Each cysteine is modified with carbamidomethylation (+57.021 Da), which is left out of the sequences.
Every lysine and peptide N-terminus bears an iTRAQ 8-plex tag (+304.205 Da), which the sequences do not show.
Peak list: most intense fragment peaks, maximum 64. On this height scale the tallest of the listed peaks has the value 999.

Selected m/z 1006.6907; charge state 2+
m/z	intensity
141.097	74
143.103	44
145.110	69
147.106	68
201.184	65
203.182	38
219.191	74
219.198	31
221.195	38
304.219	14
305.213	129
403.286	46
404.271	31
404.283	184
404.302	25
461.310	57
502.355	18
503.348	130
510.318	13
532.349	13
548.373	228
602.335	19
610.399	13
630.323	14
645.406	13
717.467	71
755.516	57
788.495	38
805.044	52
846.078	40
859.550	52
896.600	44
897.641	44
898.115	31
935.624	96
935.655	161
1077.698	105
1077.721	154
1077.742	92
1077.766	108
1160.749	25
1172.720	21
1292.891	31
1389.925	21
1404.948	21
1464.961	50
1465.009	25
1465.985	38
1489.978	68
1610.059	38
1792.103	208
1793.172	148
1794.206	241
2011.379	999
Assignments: 305.21 = cleaved tag | 404.28 = b1 | 503.35 = b2 | 548.37 = y2 | 755.52 = y5^2 | 805.04 = y6^2 | 935.66 = b3 | 1077.72 = y4 | 1465.01 = b5
Leading candidate: VVKPKPK
P(correct): 0.95
Molecular formula: C66[13C]28H166N22[15N]4O20
Monoisotopic mass: 2011.3592 Da
Precursor mass error: +3.8 ppm
Cleavages seen: 4 of 6
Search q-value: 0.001
Neutral mass: 2011.367 Da
Residues the ladder does not order: P4-K5, P6-K7

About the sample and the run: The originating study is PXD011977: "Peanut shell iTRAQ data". Material from Arachis hypogaea was analysed. Sample conditions: run type: fraction series; material: shell; extract: high-pH reversed-phase peptide fraction; itraq channels: mixed treatment conditions. Proteolysis: trypsin. The experiment used TripleTOF 5600 as its mass spectrometer.